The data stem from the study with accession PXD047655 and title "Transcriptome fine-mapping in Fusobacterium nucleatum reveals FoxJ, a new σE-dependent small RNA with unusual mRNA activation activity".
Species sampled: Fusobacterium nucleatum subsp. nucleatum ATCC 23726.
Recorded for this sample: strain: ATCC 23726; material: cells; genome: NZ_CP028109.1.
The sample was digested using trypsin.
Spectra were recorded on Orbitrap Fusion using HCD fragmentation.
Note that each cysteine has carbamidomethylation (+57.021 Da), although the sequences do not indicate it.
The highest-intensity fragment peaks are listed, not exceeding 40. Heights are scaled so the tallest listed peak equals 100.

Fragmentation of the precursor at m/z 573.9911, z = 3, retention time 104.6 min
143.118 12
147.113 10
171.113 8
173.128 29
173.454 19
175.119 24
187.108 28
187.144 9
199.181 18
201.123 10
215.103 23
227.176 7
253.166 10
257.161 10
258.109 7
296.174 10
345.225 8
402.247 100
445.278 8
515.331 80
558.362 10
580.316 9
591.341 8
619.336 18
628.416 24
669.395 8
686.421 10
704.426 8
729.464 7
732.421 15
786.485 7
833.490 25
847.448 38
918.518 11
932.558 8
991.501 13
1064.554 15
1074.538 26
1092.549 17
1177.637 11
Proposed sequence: IRYWLDSGTLLGAVR
Confidence: 99%
Not ruled out: n/a
Molecular formula: C79H126N22O21 | Calculated monoisotopic mass: 1718.9468 Da | Cleavages seen: 10 of 14 | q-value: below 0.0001 | Protein: LICD family protein (HMPREF0397_0425, D5RB40) | Residues: 34-48 | Organism: Fusobacterium nucleatum | Measured neutral mass: 1718.951 Da | Residues the ladder does not order: I1-W4, A13-V14
Peak annotations:
- LG-CO internal, 143.118
- LG internal, 171.113
- y1, 175.119
- LL-CO internal, 199.181
- LL internal, 227.176
- b2-NH3, 253.166
- y2-NH3, 257.161
- y3, 345.225
- y4, 402.247
- y5, 515.331
- a4, 591.341
- b4, 619.336
- y6, 628.416
- a5, 704.426
- y7, 729.464
- b5, 732.421
- y8, 786.485
- b6, 847.448
- b8, 991.501
- a9, 1064.554
- b9-H2O, 1074.538
- b9, 1092.549